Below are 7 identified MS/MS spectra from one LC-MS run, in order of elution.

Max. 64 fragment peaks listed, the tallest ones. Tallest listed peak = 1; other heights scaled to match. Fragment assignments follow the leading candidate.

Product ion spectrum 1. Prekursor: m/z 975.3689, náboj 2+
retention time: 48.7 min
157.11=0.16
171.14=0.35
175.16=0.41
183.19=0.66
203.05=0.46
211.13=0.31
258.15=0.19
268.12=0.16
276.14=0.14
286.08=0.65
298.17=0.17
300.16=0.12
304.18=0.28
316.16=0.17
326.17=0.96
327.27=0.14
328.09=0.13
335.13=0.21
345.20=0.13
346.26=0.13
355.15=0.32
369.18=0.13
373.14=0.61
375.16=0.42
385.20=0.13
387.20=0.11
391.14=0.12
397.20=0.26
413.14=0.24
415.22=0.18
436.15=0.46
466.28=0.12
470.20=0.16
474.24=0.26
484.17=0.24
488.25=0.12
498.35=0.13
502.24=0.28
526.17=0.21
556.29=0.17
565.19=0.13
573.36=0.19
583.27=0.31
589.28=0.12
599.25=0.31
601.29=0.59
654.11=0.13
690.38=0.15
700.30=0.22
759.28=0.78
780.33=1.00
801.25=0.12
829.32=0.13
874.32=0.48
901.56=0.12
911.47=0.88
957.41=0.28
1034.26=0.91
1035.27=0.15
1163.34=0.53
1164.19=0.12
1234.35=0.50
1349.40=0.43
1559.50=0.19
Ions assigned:
335.13 y2
436.15 y3
599.25 y4
759.28 y5
874.32 y6
1034.26 y7
1163.34 y8
1234.35 y9
1349.40 y10
1559.50 y12
780.33 y12(2+)
203.05 b2
304.18 b3
391.14 b4
488.25 b5
601.29 b6
157.11 y1-H2O
286.08 b3-H2O
373.14 b4-H2O
470.20 b5-H2O
583.27 b6-H2O
276.14 a3
175.16 y1 or a2
573.36 a6 or y8-H2O(2+)
1035.27 y7 M+1
1164.19 y8 M+1
Match: SDTSPLDAEC[Carbamidomethyl]DC[Carbamidomethyl]YTC[Carbamidomethyl]R
Confidence: confident, 99%
Bond coverage: 13 of 15 | Residues whose order the peaks leave open: S1-D2, C15-R16

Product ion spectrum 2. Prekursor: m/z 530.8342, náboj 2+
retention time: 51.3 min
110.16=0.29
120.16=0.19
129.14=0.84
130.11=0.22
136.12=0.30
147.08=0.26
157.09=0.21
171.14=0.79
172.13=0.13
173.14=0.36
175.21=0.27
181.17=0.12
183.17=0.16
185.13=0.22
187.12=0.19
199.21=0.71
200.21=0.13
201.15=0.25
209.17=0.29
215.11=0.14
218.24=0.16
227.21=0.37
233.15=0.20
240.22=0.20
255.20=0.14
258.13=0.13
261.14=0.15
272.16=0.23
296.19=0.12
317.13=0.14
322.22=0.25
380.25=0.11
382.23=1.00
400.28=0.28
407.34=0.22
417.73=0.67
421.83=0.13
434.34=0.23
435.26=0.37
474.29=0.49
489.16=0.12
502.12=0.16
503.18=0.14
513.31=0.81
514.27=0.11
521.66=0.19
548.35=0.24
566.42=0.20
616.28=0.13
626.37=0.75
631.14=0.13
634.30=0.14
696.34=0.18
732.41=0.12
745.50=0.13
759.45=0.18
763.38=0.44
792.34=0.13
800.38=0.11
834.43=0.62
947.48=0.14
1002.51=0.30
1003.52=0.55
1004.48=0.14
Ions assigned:
175.21 y1
272.16 y2
400.28 y3
513.31 y4
626.37 y5
763.38 y6
834.43 y7
417.73 y7(2+)
947.48 y8
474.29 y8(2+)
227.21 b2
435.26 b4
548.35 b5
157.09 y1-H2O
209.17 b2-H2O
199.21 a2
382.23 y3-H2O or y6(2+)
110.16 imm. H
514.27 y4 M+1
Match: ILAHILQPR
Confidence: confident, 99%
Bond coverage: 8 of 8 | Residues whose order the peaks leave open: none

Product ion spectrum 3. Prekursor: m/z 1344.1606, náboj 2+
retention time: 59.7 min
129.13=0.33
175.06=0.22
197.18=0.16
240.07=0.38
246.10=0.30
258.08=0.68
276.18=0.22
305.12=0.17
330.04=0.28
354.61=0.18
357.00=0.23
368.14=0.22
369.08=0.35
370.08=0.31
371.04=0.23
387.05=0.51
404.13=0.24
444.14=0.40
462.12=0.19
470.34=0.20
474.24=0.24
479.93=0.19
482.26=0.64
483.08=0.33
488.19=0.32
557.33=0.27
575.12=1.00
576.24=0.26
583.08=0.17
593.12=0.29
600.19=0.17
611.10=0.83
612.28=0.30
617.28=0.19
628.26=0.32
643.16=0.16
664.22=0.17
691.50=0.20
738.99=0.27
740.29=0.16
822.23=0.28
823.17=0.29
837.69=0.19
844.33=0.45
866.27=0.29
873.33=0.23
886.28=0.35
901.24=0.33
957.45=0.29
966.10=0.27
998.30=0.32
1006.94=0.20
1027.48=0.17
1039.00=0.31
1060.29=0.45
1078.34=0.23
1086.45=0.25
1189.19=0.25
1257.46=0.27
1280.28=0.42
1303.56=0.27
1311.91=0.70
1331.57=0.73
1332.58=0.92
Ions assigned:
246.10 y2
474.24 y4
575.12 y5
844.33 y8
1331.57 y12
901.24 y16(2+)
1039.00 y18(2+)
482.26 b4
611.10 b5
886.28 b7
1257.46 b10
557.33 y5-H2O
593.12 b5-H2O
583.08 a5
576.24 y5 M+1
612.28 b5 M+1
Match: [Gln->pyro-Glu]-QLEQEQM[Oxidation]KQDVPSFRPGDTVEVK
Confidence: fairly confident, 90%
Bond coverage: 9 of 22 | Residues whose order the peaks leave open: Q1-Q4, Q6-M7, K8-D10, P12-R15, P16-D18, V20-E21, V22-K23

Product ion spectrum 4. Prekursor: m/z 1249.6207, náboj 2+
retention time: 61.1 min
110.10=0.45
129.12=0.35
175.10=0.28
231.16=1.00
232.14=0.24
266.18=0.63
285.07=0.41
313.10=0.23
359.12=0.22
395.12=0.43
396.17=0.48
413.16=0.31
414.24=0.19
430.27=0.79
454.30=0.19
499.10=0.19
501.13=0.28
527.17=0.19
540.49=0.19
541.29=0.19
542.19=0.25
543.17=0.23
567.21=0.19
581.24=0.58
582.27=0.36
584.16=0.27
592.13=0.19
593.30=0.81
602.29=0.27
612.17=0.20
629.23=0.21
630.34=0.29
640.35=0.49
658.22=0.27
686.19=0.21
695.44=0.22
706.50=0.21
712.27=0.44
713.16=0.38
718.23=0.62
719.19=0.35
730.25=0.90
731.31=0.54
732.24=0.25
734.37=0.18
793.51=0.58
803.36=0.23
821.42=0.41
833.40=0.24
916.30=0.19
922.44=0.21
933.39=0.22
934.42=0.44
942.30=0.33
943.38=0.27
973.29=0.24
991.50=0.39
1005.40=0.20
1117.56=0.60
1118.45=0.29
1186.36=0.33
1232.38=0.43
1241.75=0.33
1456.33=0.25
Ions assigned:
175.10 y1
395.12 y3
581.24 y5
718.23 y6
266.18 b2
413.16 b3
542.19 b4
629.23 b5
730.25 b6
942.30 b8
396.17 b3-NH3
612.17 b5-NH3
712.27 b6-H2O
110.10 imm. H
719.19 y6 M+1
731.31 b6 M+1
Match: KHFESTPDTPEIIATIHGEGYR
Confidence: fairly confident, 90%
Bond coverage: 10 of 21 | Residues whose order the peaks leave open: K1-H2, P7-D8, T9-I16, G18-E19, G20-Y21

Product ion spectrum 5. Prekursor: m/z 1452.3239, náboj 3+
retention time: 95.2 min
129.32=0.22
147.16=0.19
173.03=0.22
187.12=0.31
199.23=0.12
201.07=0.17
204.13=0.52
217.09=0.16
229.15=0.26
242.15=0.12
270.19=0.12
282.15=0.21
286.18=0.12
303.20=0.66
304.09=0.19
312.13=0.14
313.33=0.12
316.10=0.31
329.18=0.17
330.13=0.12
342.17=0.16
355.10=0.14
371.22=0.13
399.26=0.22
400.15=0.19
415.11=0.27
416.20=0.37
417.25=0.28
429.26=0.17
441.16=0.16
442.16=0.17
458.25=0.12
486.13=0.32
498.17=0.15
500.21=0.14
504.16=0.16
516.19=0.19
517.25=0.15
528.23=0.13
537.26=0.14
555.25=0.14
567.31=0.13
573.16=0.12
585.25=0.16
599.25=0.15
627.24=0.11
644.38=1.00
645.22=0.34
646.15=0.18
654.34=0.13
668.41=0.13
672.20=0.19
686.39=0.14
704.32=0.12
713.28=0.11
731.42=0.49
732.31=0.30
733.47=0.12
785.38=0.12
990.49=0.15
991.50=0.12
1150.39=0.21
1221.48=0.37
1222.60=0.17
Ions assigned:
147.16 y1
204.13 y2
303.20 y3
704.32 y13(2+)
187.12 b2
415.11 b4
516.19 b5
1221.48 b21(2+)
286.18 y3-NH3
282.15 b3-H2O
498.17 b5-H2O
585.25 b6-H2O
785.38 b8-H2O
Match: VSIDTSSLQYENDDLMRPDFNNDDYAIAC[Carbamidomethyl]C[Carbamidomethyl]VSPM[Oxidation]VVGK
Confidence: fairly confident, 85%
Competing matches: none of these (doubtful, 15%)
Bond coverage: 8 of 37 | Residues whose order the peaks leave open: V1-S2, I3-D4, S6-N21, N22-Y25, A26-V35

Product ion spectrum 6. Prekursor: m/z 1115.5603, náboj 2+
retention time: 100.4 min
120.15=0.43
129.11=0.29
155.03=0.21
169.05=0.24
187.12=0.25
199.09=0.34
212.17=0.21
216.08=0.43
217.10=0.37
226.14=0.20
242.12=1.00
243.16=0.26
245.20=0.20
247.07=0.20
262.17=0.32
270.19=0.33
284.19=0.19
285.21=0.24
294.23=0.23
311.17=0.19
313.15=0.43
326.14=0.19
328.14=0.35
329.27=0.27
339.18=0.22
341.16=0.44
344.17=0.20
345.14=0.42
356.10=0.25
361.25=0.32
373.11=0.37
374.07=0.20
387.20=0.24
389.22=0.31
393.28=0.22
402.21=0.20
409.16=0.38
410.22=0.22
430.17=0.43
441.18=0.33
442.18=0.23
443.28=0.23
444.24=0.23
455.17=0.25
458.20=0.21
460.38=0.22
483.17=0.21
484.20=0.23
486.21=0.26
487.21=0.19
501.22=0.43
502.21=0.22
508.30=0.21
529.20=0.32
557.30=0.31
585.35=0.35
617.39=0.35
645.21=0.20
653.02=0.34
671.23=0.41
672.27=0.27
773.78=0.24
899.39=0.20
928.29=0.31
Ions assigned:
262.17 y2
409.16 y3
508.30 y4
671.23 y5
899.39 y7
242.12 b3
341.16 b4
129.11 b2 or y1-H2O
120.15 imm. F
Match: AGLVFNPATPLSYLDYVM[Oxidation]DK
Confidence: fairly confident, 90%
Bond coverage: 7 of 19 | Residues whose order the peaks leave open: A1-L3, F5-Y13, L14-D15, D19-K20

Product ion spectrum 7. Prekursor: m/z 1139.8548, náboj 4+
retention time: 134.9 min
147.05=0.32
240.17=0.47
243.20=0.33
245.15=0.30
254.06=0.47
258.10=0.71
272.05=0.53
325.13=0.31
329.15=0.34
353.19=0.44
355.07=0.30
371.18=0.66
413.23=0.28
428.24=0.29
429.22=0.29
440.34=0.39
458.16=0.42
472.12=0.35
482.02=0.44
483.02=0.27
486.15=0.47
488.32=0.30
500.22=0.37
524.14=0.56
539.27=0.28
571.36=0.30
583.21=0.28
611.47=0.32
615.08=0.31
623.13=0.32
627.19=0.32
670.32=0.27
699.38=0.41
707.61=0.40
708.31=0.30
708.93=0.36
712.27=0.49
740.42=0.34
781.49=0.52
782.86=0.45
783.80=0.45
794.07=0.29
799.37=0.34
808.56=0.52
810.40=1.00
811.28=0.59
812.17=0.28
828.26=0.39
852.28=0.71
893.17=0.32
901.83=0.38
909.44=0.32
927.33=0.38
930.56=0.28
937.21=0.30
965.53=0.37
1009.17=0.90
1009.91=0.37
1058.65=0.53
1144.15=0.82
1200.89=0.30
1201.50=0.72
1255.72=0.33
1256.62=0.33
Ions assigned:
147.05 y1
808.56 y7
539.27 y9(2+)
1144.15 y22(2+)
1201.50 y23(2+)
258.10 b2
371.18 b3
500.22 b4
615.08 b5
828.26 b7
927.33 b8
Match: EQLEDNVVLGTLMLEQDEVDGLVSGAVHTTANTIRPPLQLIK
Confidence: fairly confident, 90%
Bond coverage: 11 of 41 | Residues whose order the peaks leave open: E1-Q2, N6-V7, L9-V19, G21-T33, I34-R35, P36-I41

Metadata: The peptides come from proteins digested with trypsin. Instrument | Orbitrap Fusion Lumos. Fragments were measured at unit resolution, so match them within 0.5 m/z.